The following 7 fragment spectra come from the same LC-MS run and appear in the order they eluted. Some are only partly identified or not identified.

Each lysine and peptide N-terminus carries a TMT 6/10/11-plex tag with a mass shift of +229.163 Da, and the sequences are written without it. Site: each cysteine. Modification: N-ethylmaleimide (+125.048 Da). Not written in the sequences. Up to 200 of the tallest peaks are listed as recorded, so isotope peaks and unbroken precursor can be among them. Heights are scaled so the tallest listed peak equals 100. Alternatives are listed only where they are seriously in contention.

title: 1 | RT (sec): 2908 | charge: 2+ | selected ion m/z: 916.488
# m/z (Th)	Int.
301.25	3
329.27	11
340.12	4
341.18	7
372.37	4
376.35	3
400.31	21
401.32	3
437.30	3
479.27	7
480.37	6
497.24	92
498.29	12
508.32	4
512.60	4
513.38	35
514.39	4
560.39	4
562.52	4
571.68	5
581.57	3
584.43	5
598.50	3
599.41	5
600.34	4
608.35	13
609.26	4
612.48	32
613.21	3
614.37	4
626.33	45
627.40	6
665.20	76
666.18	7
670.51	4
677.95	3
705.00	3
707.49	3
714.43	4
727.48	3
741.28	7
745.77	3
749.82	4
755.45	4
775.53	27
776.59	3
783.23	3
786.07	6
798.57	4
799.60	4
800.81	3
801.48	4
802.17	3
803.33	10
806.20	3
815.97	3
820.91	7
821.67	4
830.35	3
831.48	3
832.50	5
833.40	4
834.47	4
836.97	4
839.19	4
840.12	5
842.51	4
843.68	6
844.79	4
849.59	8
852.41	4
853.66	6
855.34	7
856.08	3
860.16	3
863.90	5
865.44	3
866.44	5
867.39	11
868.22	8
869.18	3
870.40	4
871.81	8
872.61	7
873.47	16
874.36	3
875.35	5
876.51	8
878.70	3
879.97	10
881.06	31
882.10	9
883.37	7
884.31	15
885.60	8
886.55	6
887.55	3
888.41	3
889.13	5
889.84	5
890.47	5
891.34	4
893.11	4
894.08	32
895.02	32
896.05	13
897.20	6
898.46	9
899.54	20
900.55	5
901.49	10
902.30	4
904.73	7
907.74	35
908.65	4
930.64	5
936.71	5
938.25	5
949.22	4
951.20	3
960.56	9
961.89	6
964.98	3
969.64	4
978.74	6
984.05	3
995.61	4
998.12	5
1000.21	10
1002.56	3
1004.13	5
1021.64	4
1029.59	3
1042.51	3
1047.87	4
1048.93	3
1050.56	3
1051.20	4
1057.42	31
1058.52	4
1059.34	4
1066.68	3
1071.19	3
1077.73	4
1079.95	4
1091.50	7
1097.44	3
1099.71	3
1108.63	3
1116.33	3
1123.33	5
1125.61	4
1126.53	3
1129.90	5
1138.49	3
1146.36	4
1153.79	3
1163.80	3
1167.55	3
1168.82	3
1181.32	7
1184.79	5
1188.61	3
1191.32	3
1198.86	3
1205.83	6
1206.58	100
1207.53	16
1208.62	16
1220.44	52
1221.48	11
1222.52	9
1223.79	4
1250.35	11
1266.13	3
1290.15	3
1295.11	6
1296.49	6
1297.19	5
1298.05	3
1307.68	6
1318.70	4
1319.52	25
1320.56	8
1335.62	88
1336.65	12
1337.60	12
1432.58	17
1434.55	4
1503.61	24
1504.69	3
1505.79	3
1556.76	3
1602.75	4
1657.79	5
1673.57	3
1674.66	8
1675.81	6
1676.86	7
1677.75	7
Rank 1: VALVYGQMN[+0.9840]EPPGAR
Confidence: 99%
Cleavages seen: 10 of 14
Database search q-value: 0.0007
Species: Mus musculus
Precursor neutral mass: 1830.961 Da
Identified fragments:
m/z 497.24: y5
m/z 626.33: y6 +E
m/z 741.28: y7 +N[+0.9840]
m/z 1000.21: y9 +QM
m/z 1057.42: y10 +G
m/z 1220.44: y11 +Y
m/z 1319.52: y12 +V
m/z 1503.61: y14 +AL
m/z 329.27: b1 +V
m/z 513.38: b3 +AL
m/z 612.48: b4 +V
m/z 775.53: b5 +Y
m/z 832.50: b6 +G
m/z 960.56: b7 +Q
m/z 1091.50: b8 +M
m/z 1206.58: b9 +N[+0.9840]
m/z 1335.62: b10 +E
m/z 1657.79: b14
m/z 608.35: y6-18
m/z 1188.61: b9-18
m/z 301.25: a1
m/z 584.43: a4
m/z 400.31: b2 or y4
m/z 1432.58: y13 or b11
m/z 907.74: parent-18^2
m/z 498.29: y5 iso1
m/z 514.39: b3 iso1
m/z 627.40: y6 iso1
m/z 776.59: b5 iso1
m/z 1058.52: y10 iso1
m/z 1207.53: b9 iso1
m/z 1221.48: y11 iso1
m/z 1320.56: y12 iso1
m/z 1336.65: b10 iso1
m/z 1504.69: y14 iso1

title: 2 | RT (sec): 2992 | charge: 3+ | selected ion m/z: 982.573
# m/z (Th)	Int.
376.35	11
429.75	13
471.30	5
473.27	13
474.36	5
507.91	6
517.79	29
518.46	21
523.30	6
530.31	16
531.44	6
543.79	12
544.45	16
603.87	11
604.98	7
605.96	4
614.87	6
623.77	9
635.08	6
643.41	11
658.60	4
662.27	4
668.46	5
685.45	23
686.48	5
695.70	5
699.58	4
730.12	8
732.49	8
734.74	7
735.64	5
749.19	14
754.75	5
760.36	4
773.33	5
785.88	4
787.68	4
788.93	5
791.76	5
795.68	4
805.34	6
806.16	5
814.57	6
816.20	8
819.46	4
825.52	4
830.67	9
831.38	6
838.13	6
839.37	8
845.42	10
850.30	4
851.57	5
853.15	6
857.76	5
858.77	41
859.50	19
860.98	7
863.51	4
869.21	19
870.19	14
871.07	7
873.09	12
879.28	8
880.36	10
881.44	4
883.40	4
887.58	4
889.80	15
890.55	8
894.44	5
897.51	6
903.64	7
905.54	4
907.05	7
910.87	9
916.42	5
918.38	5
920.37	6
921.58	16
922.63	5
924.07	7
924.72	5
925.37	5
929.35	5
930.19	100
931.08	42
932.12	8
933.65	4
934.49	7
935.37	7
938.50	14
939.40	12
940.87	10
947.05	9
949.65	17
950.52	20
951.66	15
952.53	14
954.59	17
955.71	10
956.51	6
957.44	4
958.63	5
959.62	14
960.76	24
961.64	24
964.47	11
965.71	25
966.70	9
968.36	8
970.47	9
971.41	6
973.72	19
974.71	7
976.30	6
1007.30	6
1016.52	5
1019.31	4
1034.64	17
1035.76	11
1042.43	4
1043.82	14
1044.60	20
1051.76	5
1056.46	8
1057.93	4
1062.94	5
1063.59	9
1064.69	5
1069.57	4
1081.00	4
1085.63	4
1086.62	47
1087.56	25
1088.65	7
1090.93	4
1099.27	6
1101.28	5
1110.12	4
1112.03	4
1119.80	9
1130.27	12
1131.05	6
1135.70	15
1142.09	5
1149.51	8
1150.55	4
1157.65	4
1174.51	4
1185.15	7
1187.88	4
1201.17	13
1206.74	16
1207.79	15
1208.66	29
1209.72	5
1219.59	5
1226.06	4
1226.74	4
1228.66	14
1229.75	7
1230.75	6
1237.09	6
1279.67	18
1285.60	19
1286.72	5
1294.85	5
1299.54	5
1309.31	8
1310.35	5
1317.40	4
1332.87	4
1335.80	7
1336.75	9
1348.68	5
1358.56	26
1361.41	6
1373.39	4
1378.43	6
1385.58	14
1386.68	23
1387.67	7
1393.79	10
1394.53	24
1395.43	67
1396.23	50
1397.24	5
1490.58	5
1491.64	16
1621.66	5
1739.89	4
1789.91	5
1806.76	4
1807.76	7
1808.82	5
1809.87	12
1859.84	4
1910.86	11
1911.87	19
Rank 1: VKGDLDAAGPNLEGDFKGPK at M+1
Confidence: 95%
Cleavages seen: 16 of 19
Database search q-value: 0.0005
Species: Mus musculus
Precursor neutral mass: 2944.697 Da (M+1 peak)
Identified fragments:
m/z 376.35: y1 +K
m/z 473.27: y2 +P
m/z 530.31: y3 +G
m/z 887.58: y4 +K
m/z 1034.64: y5 +F
m/z 517.79: y5^2
m/z 1149.51: y6 +D
m/z 1206.74: y7 +G
m/z 603.87: y7^2
m/z 1335.80: y8 +E
m/z 830.67: y11^2 +PNL
m/z 858.77: y12^2 +G
m/z 930.19: y14^2 +AA
m/z 1130.27: y18^2
m/z 873.09: y19^3 +K
m/z 429.75: b4^2
m/z 1086.62: b6 +LD
m/z 543.79: b6^2
m/z 1157.65: b7 +A
m/z 1228.66: b8 +A
m/z 643.41: b9^2 +G
m/z 749.19: b11^2 +PN
m/z 1910.86: b15
m/z 1208.66: b17^2 +FK
m/z 954.59: b5-17
m/z 947.05: b15-18^2
m/z 1285.60: b9 or b19^2
m/z 474.36: y2 iso1
m/z 531.44: y3 iso1
m/z 955.71: b5-17 iso1
m/z 1035.76: y5 iso1
m/z 1087.56: b6 iso1
m/z 1150.55: y6 iso1
m/z 1207.79: y7 iso1
m/z 1229.75: b8 iso1

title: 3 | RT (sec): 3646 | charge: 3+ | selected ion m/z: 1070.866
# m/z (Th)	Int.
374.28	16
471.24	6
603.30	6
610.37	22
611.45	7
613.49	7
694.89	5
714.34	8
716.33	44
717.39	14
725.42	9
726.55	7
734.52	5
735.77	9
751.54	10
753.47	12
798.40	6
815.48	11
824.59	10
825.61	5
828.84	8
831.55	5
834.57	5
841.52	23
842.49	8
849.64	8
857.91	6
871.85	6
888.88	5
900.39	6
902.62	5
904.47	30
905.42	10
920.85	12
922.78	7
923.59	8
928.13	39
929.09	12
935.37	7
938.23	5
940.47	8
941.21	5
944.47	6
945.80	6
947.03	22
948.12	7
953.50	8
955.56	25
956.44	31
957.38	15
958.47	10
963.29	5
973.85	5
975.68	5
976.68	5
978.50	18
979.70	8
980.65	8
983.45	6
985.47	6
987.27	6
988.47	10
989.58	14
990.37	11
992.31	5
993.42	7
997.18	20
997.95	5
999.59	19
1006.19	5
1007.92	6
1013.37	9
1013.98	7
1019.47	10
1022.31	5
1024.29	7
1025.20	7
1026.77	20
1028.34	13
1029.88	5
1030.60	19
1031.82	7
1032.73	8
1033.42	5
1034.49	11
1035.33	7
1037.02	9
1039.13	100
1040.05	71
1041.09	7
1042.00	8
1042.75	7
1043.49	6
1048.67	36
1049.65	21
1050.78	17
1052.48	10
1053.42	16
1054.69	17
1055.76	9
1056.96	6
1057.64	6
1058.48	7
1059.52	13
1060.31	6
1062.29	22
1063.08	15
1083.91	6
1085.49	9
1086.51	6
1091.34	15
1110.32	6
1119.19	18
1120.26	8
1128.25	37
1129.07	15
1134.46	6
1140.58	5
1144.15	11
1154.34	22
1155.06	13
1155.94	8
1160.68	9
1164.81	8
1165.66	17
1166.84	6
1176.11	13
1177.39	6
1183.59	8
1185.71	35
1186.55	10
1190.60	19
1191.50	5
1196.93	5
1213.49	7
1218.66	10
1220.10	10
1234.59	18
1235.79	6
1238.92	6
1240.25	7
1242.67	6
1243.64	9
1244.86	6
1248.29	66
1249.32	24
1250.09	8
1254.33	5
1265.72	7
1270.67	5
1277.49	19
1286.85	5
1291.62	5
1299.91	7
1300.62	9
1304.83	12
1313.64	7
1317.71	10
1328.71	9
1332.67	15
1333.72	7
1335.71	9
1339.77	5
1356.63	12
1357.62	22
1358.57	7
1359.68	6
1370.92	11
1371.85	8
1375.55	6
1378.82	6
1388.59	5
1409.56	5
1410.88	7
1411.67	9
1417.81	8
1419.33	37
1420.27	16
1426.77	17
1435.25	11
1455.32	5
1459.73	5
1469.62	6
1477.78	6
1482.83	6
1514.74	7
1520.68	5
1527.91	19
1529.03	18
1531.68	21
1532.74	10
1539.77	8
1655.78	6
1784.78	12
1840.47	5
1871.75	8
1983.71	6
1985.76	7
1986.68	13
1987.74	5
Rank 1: LQAALDN[+0.9840]EAGGRPAMEPGNGSLDLGGDAAGR
Confidence: 40%
Precursor neutral mass: 3209.576 Da
Identified fragments:
m/z 374.28: y4
m/z 603.30: y7 +GGD
m/z 716.33: y8 +L
m/z 944.47: y10 +LD
m/z 1356.63: y15
m/z 1784.78: y19
m/z 999.59: y21^2 +GR
m/z 1028.34: y22^2 +G
m/z 1128.25: y24^2 +EA
m/z 1185.71: y25^2 +N[+0.9840]
m/z 1370.92: y29^2
m/z 613.49: b4
m/z 841.52: b6 +LD
m/z 956.44: b7 +N[+0.9840]
m/z 1085.49: b8 +E
m/z 1213.49: b10 +AG
m/z 1270.67: b11 +G
m/z 1426.77: b12 +R
m/z 928.13: b16^2
m/z 1062.29: b19^2 +PGN
m/z 1190.60: b22^2 +GSL
m/z 1248.29: b23^2 +D
m/z 1304.83: b24^2 +L
m/z 1419.33: b27^2 +GGD
m/z 717.39: y8 iso1
m/z 842.49: b6 iso1
m/z 957.38: b7 iso1
m/z 1086.51: b8 iso1

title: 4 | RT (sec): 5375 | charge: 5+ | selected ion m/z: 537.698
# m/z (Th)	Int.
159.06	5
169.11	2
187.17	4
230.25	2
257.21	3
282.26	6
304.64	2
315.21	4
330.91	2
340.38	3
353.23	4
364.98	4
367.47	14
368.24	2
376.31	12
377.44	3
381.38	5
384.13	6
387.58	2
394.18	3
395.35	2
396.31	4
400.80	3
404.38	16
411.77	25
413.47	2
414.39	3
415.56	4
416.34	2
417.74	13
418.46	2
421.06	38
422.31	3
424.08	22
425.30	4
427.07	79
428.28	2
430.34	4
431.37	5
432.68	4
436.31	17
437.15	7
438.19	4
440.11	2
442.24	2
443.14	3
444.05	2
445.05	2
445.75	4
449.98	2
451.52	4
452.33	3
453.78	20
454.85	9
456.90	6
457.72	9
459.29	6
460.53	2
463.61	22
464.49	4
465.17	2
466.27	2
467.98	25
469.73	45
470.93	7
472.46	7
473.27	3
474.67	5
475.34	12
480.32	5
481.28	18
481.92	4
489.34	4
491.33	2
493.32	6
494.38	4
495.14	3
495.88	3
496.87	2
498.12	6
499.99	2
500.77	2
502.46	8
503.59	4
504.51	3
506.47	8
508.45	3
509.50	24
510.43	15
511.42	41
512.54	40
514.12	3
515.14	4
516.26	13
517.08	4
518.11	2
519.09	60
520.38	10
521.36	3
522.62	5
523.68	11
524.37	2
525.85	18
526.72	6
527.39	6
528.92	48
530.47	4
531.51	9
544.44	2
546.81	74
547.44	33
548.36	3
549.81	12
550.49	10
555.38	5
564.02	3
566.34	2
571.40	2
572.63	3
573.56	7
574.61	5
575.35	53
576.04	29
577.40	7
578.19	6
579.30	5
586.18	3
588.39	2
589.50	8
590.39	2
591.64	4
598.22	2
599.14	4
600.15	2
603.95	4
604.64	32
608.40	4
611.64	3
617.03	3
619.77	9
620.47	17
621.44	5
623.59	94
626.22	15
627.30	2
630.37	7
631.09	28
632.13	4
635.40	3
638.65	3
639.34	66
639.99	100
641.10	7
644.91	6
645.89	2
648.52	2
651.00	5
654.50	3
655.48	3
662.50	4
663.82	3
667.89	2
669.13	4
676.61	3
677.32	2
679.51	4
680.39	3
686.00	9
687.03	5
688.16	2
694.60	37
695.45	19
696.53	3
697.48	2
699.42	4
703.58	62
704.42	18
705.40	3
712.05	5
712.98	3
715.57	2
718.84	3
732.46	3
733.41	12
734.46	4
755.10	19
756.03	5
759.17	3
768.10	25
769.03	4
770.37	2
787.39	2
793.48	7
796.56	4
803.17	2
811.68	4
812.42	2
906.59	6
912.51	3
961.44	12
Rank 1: AHAVAQVDAWQQLQTFFHK at M+1
Confidence: 90%
Close rivals: AHAVAQVDAWQ[+0.9840]QLQTFFHK (prob. 10%)
Deamidation and a 13C precursor both add about 1 Da.
Cleavages seen: 10 of 18
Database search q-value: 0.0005
Species: Mus musculus
Precursor neutral mass: 2683.454 Da (M+1 peak)
Identified fragments for the leading candidate:
m/z 376.31: y1 +K
m/z 519.09: y6^2
m/z 575.35: y7^2 +L
m/z 703.58: y9^2 +QQ
m/z 531.51: y10^3 +W
m/z 509.50: b3 +AHA
m/z 608.40: b4 +V
m/z 679.51: b5 +A
m/z 906.59: b7 +QV
m/z 453.78: b7^2
m/z 511.42: b8^2 +D
m/z 546.81: b9^2 +A
m/z 639.99: b10^2 +W
m/z 768.10: b12^2 +QQ
m/z 481.28: a3
m/z 404.38: b6^2 or y4^2
m/z 159.06: immonium W
m/z 377.44: y1 iso1

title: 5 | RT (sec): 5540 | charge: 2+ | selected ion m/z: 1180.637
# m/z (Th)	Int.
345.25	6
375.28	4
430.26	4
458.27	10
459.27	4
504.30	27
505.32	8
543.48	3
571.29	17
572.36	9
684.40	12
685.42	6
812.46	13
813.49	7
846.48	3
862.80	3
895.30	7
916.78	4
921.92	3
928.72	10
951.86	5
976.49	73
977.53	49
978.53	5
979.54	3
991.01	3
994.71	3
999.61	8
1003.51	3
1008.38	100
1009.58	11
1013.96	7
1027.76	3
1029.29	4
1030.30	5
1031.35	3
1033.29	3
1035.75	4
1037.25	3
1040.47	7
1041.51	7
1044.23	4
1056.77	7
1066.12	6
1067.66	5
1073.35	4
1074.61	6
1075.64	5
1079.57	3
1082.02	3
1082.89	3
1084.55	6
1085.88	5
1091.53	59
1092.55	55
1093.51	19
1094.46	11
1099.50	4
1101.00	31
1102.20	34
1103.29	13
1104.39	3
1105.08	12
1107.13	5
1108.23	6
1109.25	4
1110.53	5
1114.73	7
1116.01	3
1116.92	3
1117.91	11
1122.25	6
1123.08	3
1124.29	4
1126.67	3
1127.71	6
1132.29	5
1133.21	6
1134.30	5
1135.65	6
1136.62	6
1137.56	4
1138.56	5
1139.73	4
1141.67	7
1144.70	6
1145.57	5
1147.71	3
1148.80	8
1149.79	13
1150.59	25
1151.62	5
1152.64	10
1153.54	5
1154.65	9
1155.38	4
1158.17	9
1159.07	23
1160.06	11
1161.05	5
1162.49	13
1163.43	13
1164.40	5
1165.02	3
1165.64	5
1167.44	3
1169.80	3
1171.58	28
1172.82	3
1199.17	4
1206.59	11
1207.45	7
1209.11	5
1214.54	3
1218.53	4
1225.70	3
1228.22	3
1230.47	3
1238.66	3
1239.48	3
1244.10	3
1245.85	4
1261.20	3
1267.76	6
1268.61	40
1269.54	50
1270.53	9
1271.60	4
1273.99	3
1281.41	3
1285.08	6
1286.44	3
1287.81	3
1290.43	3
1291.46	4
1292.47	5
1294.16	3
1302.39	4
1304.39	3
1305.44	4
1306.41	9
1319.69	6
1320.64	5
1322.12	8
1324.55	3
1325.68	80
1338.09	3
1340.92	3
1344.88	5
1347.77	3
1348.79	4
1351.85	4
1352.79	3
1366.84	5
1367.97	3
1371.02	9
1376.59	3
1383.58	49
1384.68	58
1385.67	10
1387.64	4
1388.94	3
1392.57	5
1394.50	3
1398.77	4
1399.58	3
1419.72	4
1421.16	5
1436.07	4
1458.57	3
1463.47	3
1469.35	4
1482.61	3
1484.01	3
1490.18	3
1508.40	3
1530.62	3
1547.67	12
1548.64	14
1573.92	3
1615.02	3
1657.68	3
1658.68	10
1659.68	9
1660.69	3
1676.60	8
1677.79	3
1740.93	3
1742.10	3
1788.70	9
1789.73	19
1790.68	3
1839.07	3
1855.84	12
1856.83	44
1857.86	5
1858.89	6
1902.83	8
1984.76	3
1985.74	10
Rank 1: DLILQCLDDKDESIR at M+1
Confidence: 65%
Close rivals: DLILQ[+0.9840]CLDDKDESIR (prob. 30%)
Deamidation and a 13C precursor both add about 1 Da.
Species: Mus musculus
Precursor neutral mass: 2359.259 Da (M+1 peak)
Identified fragments for the leading candidate:
m/z 375.28: y3 +SIR
m/z 504.30: y4 +E
m/z 976.49: y6 +KD
m/z 1091.53: y7 +D
m/z 1206.59: y8 +D
m/z 1319.69: y9 +L
m/z 1547.67: y10 +C
m/z 1788.70: y12 +LQ
m/z 1008.38: y14^2 +LI
m/z 458.27: b2 +DL
m/z 571.29: b3 +I
m/z 684.40: b4 +L
m/z 812.46: b5 +Q
m/z 1040.47: b6 +C
m/z 1268.61: b8 +LD
m/z 1383.58: b9 +D
m/z 1740.93: b10 +K
m/z 1855.84: b11 +D
m/z 928.72: b11^2
m/z 1658.68: y11-17
m/z 1135.65: b7-18
m/z 1136.62: b7-17
m/z 430.26: a2
m/z 459.27: b2 iso1
m/z 505.32: y4 iso1
m/z 685.42: b4 iso1
m/z 813.49: b5 iso1
m/z 977.53: y6 iso1
m/z 1137.56: b7-17 iso1
m/z 1207.45: y8 iso1
m/z 1320.64: y9 iso1
m/z 1548.64: y10 iso1
m/z 1659.68: y11-17 iso1
m/z 1742.10: b10 iso1

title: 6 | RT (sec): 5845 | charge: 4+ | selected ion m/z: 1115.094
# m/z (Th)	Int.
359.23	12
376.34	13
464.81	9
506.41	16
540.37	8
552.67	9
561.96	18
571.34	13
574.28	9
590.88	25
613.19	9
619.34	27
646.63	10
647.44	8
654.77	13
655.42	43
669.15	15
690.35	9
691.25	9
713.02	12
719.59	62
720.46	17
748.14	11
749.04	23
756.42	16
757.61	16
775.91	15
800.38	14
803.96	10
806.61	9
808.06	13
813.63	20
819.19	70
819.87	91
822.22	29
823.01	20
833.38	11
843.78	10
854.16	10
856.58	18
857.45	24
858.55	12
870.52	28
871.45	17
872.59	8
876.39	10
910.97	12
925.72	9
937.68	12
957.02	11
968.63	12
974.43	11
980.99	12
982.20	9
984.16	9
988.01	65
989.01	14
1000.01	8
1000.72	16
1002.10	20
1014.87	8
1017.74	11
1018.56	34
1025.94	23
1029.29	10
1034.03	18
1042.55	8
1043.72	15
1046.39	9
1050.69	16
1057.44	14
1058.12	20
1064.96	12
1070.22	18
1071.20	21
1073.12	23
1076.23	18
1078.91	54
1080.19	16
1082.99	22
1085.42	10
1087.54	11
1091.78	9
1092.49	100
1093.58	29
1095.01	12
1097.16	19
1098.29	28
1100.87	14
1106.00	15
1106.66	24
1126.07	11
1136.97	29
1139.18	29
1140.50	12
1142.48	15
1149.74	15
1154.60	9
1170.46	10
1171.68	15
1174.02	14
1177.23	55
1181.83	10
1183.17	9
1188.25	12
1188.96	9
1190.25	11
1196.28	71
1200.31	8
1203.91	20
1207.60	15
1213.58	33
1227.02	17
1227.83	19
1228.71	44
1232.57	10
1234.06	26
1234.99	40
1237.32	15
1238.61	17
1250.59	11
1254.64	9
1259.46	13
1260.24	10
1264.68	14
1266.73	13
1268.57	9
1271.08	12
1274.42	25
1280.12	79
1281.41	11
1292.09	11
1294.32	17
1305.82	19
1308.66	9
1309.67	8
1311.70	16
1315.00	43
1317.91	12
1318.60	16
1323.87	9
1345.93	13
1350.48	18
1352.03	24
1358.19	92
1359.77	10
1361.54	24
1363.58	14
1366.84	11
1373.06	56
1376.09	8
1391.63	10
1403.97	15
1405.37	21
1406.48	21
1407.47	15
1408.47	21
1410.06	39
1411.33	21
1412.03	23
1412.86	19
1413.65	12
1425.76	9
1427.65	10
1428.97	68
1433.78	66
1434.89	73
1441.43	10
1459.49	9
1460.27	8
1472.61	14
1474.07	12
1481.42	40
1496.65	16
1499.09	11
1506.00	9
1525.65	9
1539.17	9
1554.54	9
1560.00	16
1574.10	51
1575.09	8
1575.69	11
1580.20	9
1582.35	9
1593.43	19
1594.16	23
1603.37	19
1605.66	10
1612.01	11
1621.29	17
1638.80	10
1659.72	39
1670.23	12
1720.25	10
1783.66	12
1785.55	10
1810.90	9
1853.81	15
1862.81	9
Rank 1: EFLHNGPDLQDFVSGDLADKSTWDEYKGNLK at M+2
Confidence: 85%
Close rivals: EFLHN[+0.9840]GPDLQDFVSGDLADKSTWDEYKGNLK at M+1 (prob. 10%)
Deamidation and a 13C precursor both add about 1 Da.
Cleavages seen: 14 of 30
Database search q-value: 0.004
Species: Mus musculus
Precursor neutral mass: 4456.347 Da (M+2 peak)
Identified fragments for the leading candidate:
m/z 376.34: y1 +K
m/z 1017.74: y5
m/z 655.42: y7^2 +EY
m/z 1078.91: y12^2
m/z 819.19: y15^3 +LAD
m/z 1358.19: y18^2 +SGD
m/z 988.01: y20^3 +FV
m/z 1177.23: y25^3
m/z 1196.28: y26^3 +G
m/z 1280.12: y28^3 +HN
m/z 359.23: b1 +E
m/z 506.41: b2 +F
m/z 619.34: b3 +L
m/z 756.42: b4 +H
m/z 870.52: b5 +N
m/z 1373.06: b21^2
m/z 1574.10: b24^2 +TWD
m/z 871.45: b5 iso1

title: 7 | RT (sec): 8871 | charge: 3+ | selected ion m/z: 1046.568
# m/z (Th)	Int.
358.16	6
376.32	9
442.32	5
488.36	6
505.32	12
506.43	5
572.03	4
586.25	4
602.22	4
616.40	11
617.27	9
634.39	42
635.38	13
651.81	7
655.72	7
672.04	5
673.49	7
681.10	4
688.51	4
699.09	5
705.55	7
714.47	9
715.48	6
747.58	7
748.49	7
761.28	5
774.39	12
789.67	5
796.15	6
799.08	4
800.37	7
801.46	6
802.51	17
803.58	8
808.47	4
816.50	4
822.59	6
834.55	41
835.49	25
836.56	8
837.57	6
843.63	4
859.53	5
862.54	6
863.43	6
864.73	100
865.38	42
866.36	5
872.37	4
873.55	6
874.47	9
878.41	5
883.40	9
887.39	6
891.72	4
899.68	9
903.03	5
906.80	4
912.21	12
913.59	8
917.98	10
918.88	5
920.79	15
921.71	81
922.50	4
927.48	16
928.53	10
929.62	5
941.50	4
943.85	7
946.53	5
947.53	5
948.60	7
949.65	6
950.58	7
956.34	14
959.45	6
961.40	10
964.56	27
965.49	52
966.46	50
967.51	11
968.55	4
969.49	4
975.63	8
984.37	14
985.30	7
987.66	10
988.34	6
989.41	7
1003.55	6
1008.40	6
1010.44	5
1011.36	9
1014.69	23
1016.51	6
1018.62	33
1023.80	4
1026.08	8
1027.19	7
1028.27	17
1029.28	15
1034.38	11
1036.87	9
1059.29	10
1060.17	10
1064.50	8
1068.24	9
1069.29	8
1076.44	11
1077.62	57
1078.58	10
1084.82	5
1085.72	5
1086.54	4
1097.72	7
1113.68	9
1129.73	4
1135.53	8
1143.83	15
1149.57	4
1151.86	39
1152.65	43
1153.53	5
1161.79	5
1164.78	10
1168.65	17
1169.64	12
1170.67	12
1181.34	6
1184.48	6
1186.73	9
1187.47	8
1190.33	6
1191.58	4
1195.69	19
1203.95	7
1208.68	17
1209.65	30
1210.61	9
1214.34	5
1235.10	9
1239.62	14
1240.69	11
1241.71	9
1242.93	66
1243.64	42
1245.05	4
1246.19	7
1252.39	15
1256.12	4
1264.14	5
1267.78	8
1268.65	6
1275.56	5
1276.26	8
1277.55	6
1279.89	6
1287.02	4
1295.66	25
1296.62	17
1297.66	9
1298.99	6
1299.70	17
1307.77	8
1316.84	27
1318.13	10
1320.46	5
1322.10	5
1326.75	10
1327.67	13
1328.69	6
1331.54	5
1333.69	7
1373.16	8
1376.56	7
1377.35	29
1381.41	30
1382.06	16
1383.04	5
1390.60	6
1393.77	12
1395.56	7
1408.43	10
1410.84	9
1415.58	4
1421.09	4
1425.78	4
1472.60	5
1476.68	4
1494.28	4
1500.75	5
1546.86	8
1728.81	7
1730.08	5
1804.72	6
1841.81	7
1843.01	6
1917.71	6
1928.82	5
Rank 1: IVCSGLLQASSSNLISGSVMSIEEK at M+2
Confidence: 60%
Close rivals: IVCSGLLQASSSN[+0.9840]LISGSVMSIEEK at M+1 (prob. 30%); IVCSGLLQ[+0.9840]ASSSNLISGSVMSIEEK at M+1 (prob. 10%)
Deamidation and a 13C precursor both add about 1 Da.
Species: Mus musculus
Precursor neutral mass: 3136.682 Da (M+2 peak)
Identified fragments for the leading candidate:
m/z 376.32: y1 +K
m/z 505.32: y2 +E
m/z 634.39: y3 +E
m/z 834.55: y5 +SI
m/z 965.49: y6 +M
m/z 1208.68: y9 +GSV
m/z 1295.66: y10 +S
m/z 1161.79: y20^2
m/z 442.32: b2 +IV
m/z 927.48: b6
m/z 1168.65: b8 +LQ
m/z 1239.62: b9 +A
m/z 1326.75: b10 +S
m/z 1500.75: b12 +SS
m/z 864.73: b14^2 +NL
m/z 964.56: b16^2 +IS
m/z 1036.87: b18^2 +GS
m/z 1151.86: b20^2 +VM
m/z 488.36: y2-17
m/z 616.40: y3-18
m/z 816.50: y5-18
m/z 947.53: y6-18
m/z 1152.65: y20-18^2
m/z 912.21: b15-18^2
m/z 1242.93: b22-18^2
m/z 506.43: y2 iso1
m/z 635.38: y3 iso1
m/z 835.49: y5 iso1
m/z 928.53: b6 iso1
m/z 1169.64: b8 iso1
m/z 1240.69: b9 iso1
m/z 1296.62: y10 iso1

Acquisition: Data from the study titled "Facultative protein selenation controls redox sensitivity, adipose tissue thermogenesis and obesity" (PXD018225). Source organism: Mus musculus. Peptides were produced with trypsin as the protease. Instrument = LTQ Orbitrap Velos; fragmentation = CID. Fragment tolerance: 0.5 m/z.